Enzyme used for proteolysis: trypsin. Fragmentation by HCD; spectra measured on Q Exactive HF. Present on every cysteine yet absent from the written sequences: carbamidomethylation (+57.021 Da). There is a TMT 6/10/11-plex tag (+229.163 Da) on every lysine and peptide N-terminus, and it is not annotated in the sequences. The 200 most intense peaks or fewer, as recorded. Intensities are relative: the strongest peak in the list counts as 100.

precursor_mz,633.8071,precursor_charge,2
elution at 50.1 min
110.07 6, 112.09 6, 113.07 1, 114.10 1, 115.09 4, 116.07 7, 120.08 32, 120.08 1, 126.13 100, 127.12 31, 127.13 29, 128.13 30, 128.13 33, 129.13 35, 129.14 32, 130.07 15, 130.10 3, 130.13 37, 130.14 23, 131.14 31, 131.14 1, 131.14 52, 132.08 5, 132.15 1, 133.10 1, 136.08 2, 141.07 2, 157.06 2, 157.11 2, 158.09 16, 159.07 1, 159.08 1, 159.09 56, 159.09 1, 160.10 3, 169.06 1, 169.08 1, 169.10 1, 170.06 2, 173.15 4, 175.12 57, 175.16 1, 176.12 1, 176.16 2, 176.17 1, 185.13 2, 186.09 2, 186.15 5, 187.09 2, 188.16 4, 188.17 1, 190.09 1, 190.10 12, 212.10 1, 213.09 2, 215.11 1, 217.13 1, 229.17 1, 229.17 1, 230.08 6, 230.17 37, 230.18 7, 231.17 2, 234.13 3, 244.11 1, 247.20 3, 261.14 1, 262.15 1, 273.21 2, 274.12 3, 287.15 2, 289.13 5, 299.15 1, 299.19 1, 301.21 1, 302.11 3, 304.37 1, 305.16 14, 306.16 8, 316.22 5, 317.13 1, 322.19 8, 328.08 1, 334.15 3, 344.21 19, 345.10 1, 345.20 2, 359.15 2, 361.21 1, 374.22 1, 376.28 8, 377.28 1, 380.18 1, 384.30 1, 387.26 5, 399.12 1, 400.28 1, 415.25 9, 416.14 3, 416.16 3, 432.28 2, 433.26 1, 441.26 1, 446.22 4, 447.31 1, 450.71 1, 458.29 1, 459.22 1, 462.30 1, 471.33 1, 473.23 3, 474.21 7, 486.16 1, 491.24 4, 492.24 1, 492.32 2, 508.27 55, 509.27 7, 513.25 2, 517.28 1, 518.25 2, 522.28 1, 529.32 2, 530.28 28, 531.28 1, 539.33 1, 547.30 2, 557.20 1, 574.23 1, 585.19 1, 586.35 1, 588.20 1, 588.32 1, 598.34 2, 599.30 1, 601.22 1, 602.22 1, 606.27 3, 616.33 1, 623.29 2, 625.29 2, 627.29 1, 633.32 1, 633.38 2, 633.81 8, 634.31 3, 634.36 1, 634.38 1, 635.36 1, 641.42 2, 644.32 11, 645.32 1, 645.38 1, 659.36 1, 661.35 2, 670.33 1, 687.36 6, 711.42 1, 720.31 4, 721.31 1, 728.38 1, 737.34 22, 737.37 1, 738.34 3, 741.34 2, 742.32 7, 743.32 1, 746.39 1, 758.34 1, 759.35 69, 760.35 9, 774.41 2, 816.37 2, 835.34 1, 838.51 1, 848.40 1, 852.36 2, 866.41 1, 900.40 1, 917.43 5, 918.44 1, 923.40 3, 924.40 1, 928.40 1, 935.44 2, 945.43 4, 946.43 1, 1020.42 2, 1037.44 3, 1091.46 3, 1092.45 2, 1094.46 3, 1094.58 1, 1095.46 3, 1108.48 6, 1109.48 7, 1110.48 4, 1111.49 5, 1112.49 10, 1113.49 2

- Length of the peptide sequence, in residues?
  Number of residues: 8.

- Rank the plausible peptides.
  NADNDWFR, almost certain

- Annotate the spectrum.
  112.09 R-NH3 immonium; 120.08 F immonium; 126.13 reporter; 127.12 reporter; 127.13 reporter; 128.13 reporter; 128.13 reporter; 129.13 reporter; 129.14 reporter; 130.13 reporter; 130.14 reporter; 131.14 reporter; 131.14 reporter; 131.14 reporter; 132.15 reporter iso1; 157.11 y1-H2O; 158.09 y1-NH3; 159.09 W immonium; 160.10 W immonium iso1; 175.12 y1; 176.12 y1 iso1; 230.08 internal DN; 230.17 cleaved tag; 231.17 cleaved tag iso1; 274.12 internal DW-CO; 302.11 internal DW; 305.16 y2-NH3; 306.16 internal WF-CO; 316.22 a1; 322.19 y2; 334.15 internal WF; 344.21 b1; 345.10 internal DND; 387.26 a2; 415.25 b2; 416.14 internal ADND; 416.16 internal NDW; 491.24 y3-NH3; 492.24 y3-NH3 iso1; 508.27 y3; 509.27 y3 iso1; 513.25 b3-NH3; 530.28 b3; 531.28 b3 iso1; 606.27 y4-NH3; 616.33 a4; 623.29 y4; 625.29 p-NH3 2+; 627.29 b4-NH3; 633.81 p 2+; 634.31 p 2+ iso1; 644.32 b4; 645.32 b4 iso1; 720.31 y5-NH3; 721.31 y5-NH3 iso1; 737.34 y5; 738.34 y5 iso1; 741.34 b5-H2O; 742.32 b5-NH3; 743.32 b5-NH3 iso1; 759.35 b5; 760.35 b5 iso1; 835.34 y6-NH3; 852.36 y6; 917.43 a6; 918.44 a6 iso1; 923.40 y7; 924.40 y7 iso1; 928.40 b6-NH3; 945.43 b6; 946.43 b6 iso1

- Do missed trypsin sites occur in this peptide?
  No missed cleavages.

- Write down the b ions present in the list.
  b1, b2, b3, b4, b5 and b6.

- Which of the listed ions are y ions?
  y1, y2, y3, y4, y5, y6 and y7.

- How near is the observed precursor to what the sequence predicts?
  The computed m/z is 633.8069; the error is therefore +0.4 ppm.